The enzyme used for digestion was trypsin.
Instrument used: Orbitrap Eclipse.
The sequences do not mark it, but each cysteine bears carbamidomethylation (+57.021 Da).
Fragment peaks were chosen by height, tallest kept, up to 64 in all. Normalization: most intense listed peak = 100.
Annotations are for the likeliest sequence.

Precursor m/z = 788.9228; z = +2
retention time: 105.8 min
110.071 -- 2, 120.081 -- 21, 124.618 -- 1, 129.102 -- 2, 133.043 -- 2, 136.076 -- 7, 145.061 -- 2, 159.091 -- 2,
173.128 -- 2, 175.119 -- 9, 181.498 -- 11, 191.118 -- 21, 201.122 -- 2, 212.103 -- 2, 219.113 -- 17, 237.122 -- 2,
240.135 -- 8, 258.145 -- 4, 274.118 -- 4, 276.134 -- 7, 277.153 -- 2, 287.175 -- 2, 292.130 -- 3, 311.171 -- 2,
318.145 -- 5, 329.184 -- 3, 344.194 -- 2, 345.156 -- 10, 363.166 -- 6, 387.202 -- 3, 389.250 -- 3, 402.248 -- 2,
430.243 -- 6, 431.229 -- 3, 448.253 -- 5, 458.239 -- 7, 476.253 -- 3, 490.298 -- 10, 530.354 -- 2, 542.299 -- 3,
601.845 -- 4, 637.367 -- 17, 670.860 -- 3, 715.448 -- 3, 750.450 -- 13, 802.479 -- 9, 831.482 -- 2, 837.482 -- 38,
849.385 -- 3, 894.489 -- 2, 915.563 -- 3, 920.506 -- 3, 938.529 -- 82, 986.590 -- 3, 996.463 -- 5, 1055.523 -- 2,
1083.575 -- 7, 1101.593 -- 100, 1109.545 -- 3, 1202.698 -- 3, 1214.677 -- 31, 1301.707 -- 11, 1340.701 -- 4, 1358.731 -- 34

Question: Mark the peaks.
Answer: y1 175.119; y3 389.250; y4 490.298; y5 637.367; y6 750.450; y7 837.482; y8 938.529; y9 1101.593; y10 1214.677; y11 1301.707; y12 1358.731; b2 219.113; b3 276.134; b4 363.166; b5 476.253; y9-H2O 1083.575; y9-H2O^2+ 542.299; y12-H2O^2+ 670.860; b4-H2O 345.156; b5-H2O 458.239; a2 191.118; a5 448.253; internal GS 145.061; internal SL-CO 173.128; internal SL 201.122; internal GSL-H2O 240.135; internal GSL 258.145; internal FGS-H2O 274.118; internal LY 277.153; internal FGS 292.130; imm. F 120.081; imm. Y 136.076

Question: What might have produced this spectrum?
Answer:
1) AFGSLYTSLFTTLR (confidence 0.99)